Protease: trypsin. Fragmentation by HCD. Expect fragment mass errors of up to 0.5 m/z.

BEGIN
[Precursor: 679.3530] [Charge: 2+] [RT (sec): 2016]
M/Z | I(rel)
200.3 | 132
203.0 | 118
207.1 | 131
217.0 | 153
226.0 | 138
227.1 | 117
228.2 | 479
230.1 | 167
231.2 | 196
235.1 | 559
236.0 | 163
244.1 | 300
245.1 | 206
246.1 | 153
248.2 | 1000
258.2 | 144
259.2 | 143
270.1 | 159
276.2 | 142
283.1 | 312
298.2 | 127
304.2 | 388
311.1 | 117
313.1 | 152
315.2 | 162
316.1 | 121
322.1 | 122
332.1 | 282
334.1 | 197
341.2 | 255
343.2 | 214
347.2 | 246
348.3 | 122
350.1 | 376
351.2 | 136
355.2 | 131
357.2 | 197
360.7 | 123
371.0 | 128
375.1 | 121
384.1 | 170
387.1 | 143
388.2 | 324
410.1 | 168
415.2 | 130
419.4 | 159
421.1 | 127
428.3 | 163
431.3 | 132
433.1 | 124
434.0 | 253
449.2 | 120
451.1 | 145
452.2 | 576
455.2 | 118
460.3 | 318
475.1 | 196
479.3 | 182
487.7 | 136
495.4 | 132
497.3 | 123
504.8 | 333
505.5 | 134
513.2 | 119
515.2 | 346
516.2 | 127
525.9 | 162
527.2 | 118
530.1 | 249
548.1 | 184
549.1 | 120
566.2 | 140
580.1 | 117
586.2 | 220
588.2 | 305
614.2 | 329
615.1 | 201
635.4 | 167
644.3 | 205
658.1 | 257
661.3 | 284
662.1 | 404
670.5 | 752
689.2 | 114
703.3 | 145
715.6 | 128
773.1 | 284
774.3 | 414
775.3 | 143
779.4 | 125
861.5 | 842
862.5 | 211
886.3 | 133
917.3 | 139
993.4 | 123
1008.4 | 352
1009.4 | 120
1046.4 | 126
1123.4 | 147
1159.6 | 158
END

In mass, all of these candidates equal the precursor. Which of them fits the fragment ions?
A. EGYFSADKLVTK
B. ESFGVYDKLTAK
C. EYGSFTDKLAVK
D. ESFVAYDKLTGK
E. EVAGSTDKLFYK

Answer: A

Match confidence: secure, 99%
Assignments: 248.2: y2, 322.1: a3, 332.1: b3-H2O, 347.2: y3, 350.1: b3, 388.2: y7++, 460.3: y4, 479.3: b4-H2O, 497.3: b4, 504.8: y9++, 566.2: b5-H2O, 588.2: y5, 670.5: p-H2O++, 703.3: y6, 774.3: y7, 775.3: y7 M+1, 861.5: y8, 862.5: y8 M+1, 993.4: b9-H2O, 1008.4: y9, 1009.4: y9 M+1